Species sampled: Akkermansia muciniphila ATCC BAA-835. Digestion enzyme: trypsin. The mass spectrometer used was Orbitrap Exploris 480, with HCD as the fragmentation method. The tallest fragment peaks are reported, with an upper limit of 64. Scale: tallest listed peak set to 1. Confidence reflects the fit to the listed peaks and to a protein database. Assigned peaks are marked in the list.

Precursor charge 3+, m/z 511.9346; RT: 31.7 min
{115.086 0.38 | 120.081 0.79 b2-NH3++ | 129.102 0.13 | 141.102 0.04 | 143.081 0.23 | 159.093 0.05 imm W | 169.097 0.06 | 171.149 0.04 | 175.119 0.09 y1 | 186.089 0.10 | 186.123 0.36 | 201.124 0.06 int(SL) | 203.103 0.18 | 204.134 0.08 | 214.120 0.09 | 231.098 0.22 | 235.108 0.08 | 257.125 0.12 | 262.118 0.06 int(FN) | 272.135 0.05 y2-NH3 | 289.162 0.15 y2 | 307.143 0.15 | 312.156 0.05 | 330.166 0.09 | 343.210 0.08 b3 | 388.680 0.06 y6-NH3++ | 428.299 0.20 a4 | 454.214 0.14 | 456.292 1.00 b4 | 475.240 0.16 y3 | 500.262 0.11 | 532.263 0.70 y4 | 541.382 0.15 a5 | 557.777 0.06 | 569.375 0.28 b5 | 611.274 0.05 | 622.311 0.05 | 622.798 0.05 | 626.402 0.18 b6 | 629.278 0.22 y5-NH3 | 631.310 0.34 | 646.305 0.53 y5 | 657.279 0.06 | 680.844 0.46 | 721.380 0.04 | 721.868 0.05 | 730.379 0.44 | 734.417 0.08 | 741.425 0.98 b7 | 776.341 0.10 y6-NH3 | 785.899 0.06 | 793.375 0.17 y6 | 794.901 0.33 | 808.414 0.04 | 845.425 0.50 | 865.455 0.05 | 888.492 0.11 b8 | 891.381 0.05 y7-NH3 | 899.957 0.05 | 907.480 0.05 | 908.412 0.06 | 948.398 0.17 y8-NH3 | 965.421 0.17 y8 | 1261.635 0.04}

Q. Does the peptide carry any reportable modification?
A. No modifications to list.

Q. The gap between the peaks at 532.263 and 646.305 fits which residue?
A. It works out to 114.042, which fits asparagine (N) (residue mass 114.043).

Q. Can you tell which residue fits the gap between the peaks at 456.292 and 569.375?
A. That is a gap of 113.083, so it matches leucine or isoleucine (L/I) (residue mass 113.084).

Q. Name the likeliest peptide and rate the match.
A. RVSLIGDFNGWNR
Assignment confidence: 99%

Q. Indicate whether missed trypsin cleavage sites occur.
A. Cleavage did not occur after R1; the total is 1.

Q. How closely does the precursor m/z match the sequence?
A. Calc. m/z 511.9355, error -1.8 ppm.